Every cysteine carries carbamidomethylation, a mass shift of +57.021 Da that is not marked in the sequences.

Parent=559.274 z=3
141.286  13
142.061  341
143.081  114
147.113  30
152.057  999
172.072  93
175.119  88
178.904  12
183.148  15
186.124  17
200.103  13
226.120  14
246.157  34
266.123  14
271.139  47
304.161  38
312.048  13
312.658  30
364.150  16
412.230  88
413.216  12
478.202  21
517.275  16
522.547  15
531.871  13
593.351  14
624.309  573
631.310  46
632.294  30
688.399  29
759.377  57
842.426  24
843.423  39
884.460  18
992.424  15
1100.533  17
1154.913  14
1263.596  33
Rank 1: AAGNVYTDFIPDHQK, 99%
PTMs: none
Share of listed intensity explained: 34%
Protein's organism: Caenorhabditis elegans
Stretches of unproven order: N4-V5, T7-D8, F9-I10, P11-D12, H13-Q14
Fragment annotation:
m/z 624.31: y_5
m/z 143.08: b_2
m/z 412.23: y_3
m/z 271.14: int. GNV
m/z 1263.60: y_10
m/z 312.66: y_5++
m/z 147.11: y_1
m/z 478.20: int. PDHQ
m/z 884.46: y_7
m/z 1100.53: y_9
m/z 364.15: int. TDF
m/z 200.10: b_3
m/z 413.22: b_5

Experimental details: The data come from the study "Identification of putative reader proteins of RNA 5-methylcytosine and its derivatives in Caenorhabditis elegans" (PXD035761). Sample organism: Caenorhabditis elegans. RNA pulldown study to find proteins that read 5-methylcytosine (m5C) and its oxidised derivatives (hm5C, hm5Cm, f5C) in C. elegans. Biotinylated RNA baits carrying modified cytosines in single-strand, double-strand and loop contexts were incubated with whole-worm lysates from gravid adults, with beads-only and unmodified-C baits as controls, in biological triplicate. Experimental condition: material: whole worm lysate, RNA bait pulldown; time: gravid adult; medium: NGM plates with E. coli HB101. For digestion, trypsin was used. What were the spectra measured on? Q Exactive. Note that fragments of known charge are reported as if singly charged.